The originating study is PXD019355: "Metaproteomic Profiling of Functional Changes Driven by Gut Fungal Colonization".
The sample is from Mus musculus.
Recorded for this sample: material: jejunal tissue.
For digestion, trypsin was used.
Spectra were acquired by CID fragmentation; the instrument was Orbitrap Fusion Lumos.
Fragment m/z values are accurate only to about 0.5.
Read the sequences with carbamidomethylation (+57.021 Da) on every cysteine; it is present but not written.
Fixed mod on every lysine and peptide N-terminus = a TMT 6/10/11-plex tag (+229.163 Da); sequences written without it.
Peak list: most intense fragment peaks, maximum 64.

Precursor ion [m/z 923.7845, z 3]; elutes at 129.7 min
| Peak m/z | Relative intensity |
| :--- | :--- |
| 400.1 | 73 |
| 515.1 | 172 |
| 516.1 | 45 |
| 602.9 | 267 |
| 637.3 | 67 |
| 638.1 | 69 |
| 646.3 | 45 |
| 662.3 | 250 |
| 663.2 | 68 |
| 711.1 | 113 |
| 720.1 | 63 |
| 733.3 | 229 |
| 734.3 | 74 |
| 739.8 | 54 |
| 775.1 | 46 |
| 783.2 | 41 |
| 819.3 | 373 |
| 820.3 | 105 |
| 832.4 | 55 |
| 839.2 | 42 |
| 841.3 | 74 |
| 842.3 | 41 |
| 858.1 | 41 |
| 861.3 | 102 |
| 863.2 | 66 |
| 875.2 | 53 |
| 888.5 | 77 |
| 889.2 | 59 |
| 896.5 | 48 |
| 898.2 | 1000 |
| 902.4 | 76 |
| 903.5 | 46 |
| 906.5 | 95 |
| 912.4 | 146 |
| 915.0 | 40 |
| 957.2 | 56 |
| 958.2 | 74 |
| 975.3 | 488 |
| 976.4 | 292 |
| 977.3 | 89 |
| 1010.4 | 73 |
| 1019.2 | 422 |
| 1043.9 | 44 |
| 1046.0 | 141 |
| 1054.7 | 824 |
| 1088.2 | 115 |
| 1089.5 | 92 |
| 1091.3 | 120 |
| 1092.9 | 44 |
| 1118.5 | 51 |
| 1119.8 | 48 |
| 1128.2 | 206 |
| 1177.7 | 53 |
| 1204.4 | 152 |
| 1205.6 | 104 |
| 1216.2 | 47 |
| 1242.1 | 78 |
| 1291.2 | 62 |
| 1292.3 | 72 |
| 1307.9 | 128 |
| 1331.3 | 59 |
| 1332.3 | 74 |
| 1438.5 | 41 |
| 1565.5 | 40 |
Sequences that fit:
1. VDEFVTGNLSFDQINQAFDLMH [very strong]
Modified residues: only the fixed ones; Theoretical neutral mass: 2768.3319 Da; Mass error: -0.1 ppm; Bond coverage: 14 of 21; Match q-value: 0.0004; Protein match: Alcohol dehydrogenase class-3 (Adh5, P28474); Protein's organism: Mus musculus; Precursor neutral mass: 2768.332 Da; Specificity: one end was not made by the enzyme; Order not shown by the fragments: V1-V5, T6-N8, D12-Q13
Peak annotations:
y3 400.1
y4 515.1
y4 isotope 516.1
b9(2+) 602.9
y5 662.3
y5 isotope 663.2
b11-H2O(2+) 711.1
y6 733.3
y6 isotope 734.3
y12(2+) 739.8
y13(2+) 783.2
b5 819.3
b5 isotope 820.3
b13-H2O(2+) 832.4
b13(2+) 841.3
y7 861.3
b14(2+) 898.2
b6-H2O 902.4
b6-H2O isotope 903.5
y8-NH3 958.2
y8 975.3
y8 isotope 976.4
b16(2+) 1019.2
b17(2+) 1054.7
y9 1088.2
b8 1091.3
b18(2+) 1128.2
b9 1204.4
b9 isotope 1205.6
b20(2+) 1242.1
b21(2+) 1307.9
y11 1331.3
b11 1438.5
y13 1565.5